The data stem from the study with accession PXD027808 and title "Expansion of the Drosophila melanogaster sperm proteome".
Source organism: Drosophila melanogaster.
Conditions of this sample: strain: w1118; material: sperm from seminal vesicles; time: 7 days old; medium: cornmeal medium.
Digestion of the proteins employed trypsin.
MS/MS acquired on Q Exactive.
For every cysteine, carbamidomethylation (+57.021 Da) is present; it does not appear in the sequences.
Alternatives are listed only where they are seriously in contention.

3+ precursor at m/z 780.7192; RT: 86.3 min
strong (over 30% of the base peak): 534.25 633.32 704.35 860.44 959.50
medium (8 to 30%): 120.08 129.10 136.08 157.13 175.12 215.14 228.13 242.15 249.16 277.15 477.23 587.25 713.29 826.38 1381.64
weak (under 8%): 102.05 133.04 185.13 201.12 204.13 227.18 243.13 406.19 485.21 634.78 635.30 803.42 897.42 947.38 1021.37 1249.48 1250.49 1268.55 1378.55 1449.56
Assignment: YIECFIAEQNLVGVAVGAACR - almost certain
PTMs: only the fixed ones
Matched intensity: 84%
Cleavages seen: 14 of 20
Organism: Drosophila melanogaster
Measured neutral mass: 2339.136 Da
Stretches of unproven order: Y1-I2, C4-F5, E8-N10, A18-C20
Peak assignments:
immonium E	102.05
immonium F	120.08
immonium C(cam)	133.04
immonium Y	136.08
IA-CO internal	157.13
y1	175.12
IA internal	185.13
IE-CO internal	215.14
NL internal	228.13
IE internal	243.13
a2	249.16
b2	277.15
b3	406.19
y4	477.23
y5	534.25
y6	633.32
y7	704.35
b5	713.29
y8	803.42
b6	826.38
y9	860.44
b7	897.42
y10	959.50
b10	1268.55
b11	1381.64